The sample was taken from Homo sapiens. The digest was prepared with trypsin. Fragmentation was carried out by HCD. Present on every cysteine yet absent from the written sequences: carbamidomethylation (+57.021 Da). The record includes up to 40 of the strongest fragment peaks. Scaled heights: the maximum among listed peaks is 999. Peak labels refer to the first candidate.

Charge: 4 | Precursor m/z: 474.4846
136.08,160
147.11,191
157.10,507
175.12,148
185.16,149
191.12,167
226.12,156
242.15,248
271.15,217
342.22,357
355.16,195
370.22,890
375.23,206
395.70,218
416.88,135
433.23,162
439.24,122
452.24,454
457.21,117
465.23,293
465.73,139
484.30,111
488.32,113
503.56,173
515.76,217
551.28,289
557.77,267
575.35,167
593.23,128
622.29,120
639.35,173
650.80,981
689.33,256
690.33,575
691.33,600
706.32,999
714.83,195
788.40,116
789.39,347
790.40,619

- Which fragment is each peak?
  175.12 (y1+), 557.77 (y8++), 622.29 (y9++), 650.80 (y10++), 714.83 (y11++), 271.15 (b2+), 370.22 (b3+), 706.32 (y11-NH3++), 342.22 (a3+), 136.08 (immonium Y)

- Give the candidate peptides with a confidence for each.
  RNVPQGETEREYFNR
Chance of being right: 0.99